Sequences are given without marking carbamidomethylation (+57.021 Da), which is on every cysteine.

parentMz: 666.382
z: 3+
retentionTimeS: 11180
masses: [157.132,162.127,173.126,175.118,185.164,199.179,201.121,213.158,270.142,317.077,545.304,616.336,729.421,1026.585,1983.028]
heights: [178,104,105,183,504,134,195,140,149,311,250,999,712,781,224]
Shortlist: {"VLSSIIAATDPSLLAQIER": 0.90}
Mods: none | Chemical formula: C88H153N23O29 | Theoretical neutral mass: 1996.1205 Da | Explained intensity: 78% | Residues whose order the peaks leave open: V1-L2, S3-D10, P11-L13, Q16-E18
Peak labels: int(LS-CO) at 173.126 | y1 at 175.118 | a2 at 185.164 | int(LS) at 201.121 | b2 at 213.158 | y4 at 545.304 | y5 at 616.336 | y6 at 729.421 | y9 at 1026.585

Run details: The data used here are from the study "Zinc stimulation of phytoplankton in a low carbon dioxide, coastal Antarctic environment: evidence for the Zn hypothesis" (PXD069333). Experimental condition: organism: marine phytoplankton community (marine metagenome); material: seawater particulate biomass on GFF filter; setting: coastal Antarctic surface ocean, shipboard incubation. Protease for the digest: trypsin. The spectra were recorded on Orbitrap Fusion.